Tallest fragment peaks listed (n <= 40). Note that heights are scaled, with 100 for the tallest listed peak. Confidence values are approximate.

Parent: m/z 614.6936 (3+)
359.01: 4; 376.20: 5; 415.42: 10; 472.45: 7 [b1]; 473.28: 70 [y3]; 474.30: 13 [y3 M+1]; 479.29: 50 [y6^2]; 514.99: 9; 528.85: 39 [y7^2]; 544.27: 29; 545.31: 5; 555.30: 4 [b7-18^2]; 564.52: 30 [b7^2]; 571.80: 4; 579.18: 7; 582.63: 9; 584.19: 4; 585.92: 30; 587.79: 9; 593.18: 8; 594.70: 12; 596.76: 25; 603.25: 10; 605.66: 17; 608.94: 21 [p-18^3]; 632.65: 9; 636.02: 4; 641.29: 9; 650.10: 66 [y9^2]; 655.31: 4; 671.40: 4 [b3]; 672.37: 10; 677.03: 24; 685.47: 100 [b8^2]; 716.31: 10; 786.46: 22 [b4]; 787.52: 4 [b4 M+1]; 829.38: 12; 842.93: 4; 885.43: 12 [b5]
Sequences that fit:
  [TMT6plex]-K[GG]AQDVLEK[GG]VLK[GG] 0.95
PTMs: a TMT 6/10/11-plex tag on the N-terminus, a diglycine remnant of ubiquitin on K1, a diglycine remnant of ubiquitin on K8 and a diglycine remnant of ubiquitin on K11
Formula: C77[13C]4H141N22[15N]O25
Mass error: +0.9 ppm
Intensity explained: 61%
Bond coverage: 7 of 10
Order taken from the database: L6-E7, V9-K11

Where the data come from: The sample was obtained from Saccharomyces cerevisiae. Sample details: run type: fraction series; method: TMT 2-plex, multinotch SPS-MS3, Orbitrap Fusion; fraction: fraction 20. Low-resolution MS/MS; allow 0.5 m/z on fragment masses.